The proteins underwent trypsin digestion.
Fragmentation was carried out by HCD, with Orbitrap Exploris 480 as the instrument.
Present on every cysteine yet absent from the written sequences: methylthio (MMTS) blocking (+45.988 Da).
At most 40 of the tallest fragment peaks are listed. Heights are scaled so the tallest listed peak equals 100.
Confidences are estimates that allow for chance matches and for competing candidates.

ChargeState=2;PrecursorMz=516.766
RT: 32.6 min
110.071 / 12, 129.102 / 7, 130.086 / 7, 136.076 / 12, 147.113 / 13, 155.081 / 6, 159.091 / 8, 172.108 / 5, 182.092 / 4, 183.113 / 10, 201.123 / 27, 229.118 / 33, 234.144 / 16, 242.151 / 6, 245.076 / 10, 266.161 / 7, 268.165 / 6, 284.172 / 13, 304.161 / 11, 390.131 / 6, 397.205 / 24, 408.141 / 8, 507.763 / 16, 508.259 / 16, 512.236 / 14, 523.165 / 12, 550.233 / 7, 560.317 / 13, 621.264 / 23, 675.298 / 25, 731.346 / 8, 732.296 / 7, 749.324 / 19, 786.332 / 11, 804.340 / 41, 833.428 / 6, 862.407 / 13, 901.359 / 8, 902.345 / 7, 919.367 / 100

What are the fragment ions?
y1 +K 147.113
y2 +H 284.172
y4 +YI 560.317
y6 +SW 833.428
y1-H2O 129.102
y1-NH3 130.086
y2-H2O 266.161
b2-H2O 182.092
b6-H2O 731.346
a2 172.108
precursor-H2O 2+ 507.763
precursor-NH3 2+ 508.259
imm H 110.071
imm Y 136.076
imm W 159.091

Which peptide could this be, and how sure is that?
QASWYIHK (prob. 0.99)
Looks chimeric with: ATLQAMDER/2 at m/z 517.75, with y2 304.161, y4 550.233, y5 621.264, y6 749.324, y7 862.407